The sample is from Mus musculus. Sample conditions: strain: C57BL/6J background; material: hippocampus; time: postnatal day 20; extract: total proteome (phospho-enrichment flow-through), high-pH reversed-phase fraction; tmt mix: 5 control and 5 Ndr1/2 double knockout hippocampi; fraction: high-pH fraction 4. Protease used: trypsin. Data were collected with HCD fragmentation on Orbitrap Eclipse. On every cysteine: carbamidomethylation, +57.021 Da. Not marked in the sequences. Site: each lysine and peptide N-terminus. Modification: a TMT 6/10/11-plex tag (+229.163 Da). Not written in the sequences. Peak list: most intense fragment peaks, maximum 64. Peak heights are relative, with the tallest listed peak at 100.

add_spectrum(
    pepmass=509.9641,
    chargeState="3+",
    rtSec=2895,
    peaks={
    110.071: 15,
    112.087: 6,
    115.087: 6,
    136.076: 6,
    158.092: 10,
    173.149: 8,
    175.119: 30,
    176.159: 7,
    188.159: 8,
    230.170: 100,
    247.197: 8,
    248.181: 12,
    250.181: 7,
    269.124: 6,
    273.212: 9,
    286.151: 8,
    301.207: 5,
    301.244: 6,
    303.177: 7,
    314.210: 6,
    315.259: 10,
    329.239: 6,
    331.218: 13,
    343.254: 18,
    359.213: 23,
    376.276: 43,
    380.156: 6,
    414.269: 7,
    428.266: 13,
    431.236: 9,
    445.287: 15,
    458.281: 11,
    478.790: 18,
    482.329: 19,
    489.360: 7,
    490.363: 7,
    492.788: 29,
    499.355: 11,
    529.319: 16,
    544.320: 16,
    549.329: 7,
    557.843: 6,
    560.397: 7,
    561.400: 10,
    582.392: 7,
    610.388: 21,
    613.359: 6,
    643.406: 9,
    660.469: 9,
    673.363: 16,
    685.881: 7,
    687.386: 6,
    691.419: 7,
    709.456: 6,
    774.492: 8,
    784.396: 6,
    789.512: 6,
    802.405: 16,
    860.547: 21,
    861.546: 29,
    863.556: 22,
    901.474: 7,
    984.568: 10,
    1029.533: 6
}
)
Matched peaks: intact tag = 230.170, y1 = 175.119, b6²⁺ = 492.788, b3-NH3 = 610.388, b2-NH3 = 482.329, b1 = 343.254, y5 = 673.363, y4 = 544.320, y6 = 802.405, b5²⁺ = 428.266, b2 = 499.355, b6 = 984.568, y1-NH3 = 158.092, a1 = 315.259, y3 = 431.236, y2-NH3 = 286.151, y7 = 901.474, b2²⁺ = 250.181, y2 = 303.177, b7²⁺ = 549.329, y6-H2O = 784.396, y8 = 1029.533, b3²⁺ = 314.210, b8²⁺ = 613.359, imm(R-NH3) = 112.087, b4-NH3 = 709.456
Proposed sequence: LRQVEELQQR
How sure: 0.99
Theoretical neutral mass: 1526.8732 Da | Precursor mass error: -1.8 ppm | Bonds covered: 9 of 9 | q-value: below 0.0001 | Measured neutral mass: 1526.870 Da